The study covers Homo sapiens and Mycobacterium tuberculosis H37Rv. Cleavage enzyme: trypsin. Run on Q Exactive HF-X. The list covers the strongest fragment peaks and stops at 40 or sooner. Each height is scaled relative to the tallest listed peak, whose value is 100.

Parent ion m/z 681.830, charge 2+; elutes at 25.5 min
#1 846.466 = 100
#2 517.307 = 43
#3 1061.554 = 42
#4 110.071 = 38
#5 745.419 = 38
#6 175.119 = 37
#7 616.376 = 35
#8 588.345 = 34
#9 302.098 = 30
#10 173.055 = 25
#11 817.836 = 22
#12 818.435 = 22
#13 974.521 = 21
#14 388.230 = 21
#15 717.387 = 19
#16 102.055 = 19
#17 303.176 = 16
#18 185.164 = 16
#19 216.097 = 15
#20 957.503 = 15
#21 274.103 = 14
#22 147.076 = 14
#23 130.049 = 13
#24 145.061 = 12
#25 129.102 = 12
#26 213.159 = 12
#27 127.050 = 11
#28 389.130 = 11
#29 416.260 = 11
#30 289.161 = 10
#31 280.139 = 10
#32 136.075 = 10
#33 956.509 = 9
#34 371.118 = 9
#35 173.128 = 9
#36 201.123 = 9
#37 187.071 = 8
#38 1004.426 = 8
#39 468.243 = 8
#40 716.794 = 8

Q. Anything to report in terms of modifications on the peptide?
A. Yes, list deamidation on N1.

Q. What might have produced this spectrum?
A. {"N(deam)GESQTEVTLQR": "98%"}

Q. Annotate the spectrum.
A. 102.055 [imm(E)]; 145.061 [a2]; 173.055 [b2]; 173.128 [internal VT-CO]; 175.119 [y1]; 187.071 [internal GE]; 201.123 [internal VT]; 216.097 [internal SQ]; 274.103 [a3]; 302.098 [b3]; 303.176 [y2]; 371.118 [b4-H2O]; 389.130 [b4]; 416.260 [y3]; 517.307 [y4]; 616.376 [y5]; 745.419 [y6]; 846.466 [y7]; 956.509 [y8-H2O]; 957.503 [y8-NH3]; 974.521 [y8]; 1061.554 [y9]

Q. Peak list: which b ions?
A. b2, b3 and b4.